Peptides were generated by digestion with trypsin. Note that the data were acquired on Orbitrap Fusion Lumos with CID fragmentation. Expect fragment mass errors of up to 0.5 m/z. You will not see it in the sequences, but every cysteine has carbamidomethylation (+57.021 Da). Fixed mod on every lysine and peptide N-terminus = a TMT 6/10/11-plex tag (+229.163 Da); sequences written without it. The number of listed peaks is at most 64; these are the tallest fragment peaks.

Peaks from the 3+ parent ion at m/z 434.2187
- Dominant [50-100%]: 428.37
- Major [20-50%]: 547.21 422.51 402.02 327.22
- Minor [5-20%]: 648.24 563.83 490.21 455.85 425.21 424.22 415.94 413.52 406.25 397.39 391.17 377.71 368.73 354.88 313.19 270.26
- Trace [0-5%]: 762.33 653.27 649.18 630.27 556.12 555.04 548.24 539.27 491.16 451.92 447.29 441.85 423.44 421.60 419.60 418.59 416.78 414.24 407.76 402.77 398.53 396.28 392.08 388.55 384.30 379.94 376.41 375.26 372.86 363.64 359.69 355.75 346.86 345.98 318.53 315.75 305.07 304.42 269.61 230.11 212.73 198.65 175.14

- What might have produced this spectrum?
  {"GHDNTGVTDR": 0.99}

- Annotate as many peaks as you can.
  {"y1": 175.14, "b3^2+": 270.26, "b4^2+": 327.22, "b5-H2O^2+": 368.73, "b5^2+": 377.71, "y3": 391.17, "y3 iso1": 392.08, "b6-H2O^2+": 397.39, "b2-H2O or b6^2+": 406.25, "b2": 424.22, "prec-H2O^3+": 428.37, "b7^2+": 455.85, "y4": 490.21, "y4 iso1": 491.16, "b3": 539.27, "y5": 547.21, "y5 iso1": 548.24, "b9^2+": 563.83, "y6": 648.24, "y6 iso1": 649.18, "y7": 762.33}